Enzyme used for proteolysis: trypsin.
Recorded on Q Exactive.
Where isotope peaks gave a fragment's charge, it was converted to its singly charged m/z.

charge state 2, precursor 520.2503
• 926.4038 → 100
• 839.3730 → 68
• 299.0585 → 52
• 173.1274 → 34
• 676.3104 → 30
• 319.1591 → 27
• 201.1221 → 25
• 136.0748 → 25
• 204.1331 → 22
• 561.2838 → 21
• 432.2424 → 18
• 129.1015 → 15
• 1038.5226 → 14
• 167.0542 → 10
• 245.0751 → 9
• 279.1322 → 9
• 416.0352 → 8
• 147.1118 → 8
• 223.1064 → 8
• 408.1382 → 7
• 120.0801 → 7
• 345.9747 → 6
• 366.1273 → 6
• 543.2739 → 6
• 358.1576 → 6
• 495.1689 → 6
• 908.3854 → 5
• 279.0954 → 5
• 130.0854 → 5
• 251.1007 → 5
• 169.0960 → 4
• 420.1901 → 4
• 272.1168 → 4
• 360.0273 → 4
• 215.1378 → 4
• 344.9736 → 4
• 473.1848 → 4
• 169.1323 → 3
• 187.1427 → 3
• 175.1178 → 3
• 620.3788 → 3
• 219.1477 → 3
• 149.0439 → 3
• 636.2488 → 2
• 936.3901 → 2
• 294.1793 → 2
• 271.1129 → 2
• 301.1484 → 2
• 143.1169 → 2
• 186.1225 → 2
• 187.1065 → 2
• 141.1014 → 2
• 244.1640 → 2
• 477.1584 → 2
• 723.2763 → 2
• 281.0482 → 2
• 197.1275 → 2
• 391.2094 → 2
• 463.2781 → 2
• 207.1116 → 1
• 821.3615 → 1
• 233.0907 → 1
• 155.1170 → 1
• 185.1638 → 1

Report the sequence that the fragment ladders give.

The precursor's neutral mass is 1038.486 Da, given m/z 520.2503 and charge 2+.

y ladder from the C-terminus, baseline water + proton = 19.018:
y1 147.1118: +128.0940 = K
y2 204.1331: +57.0213 = G
y3 319.1591: +115.0260 = D
y4 432.2424: +113.0833 = L/I
y5 561.2838: +129.0414 = E
y6 676.3104: +115.0266 = D
y7 839.3730: +163.0626 = Y
y8 926.4038: +87.0308 = S
Gap between the last y ion and the whole peptide (MH+): 113.09 = L/I

The peptide assignment is ISYDELDGK, for which the calculated mass is 1038.487 Da. These steps cannot tell L from I.

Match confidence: 99%
Ions assigned:
129.1015  y1-H2O
130.0854  y1-NH3
136.0748  imm Y
147.1118  y1
173.1274  a2
186.1225  y2-H2O
187.1065  y2-NH3
201.1221  b2
204.1331  y2
223.1064  SY-CO internal
233.0907  SY-H2O internal
245.0751  DE internal
251.1007  SY internal
279.0954  YD internal
301.1484  y3-H2O
319.1591  y3
358.1576  DEL internal
366.1273  SYD internal
408.1382  YDE internal
420.1901  y7^2
432.2424  y4
473.1848  DELD internal
495.1689  SYDE internal
543.2739  y5-H2O
561.2838  y5
676.3104  y6
821.3615  y7-H2O
839.3730  y7
908.3854  y8-H2O
926.4038  y8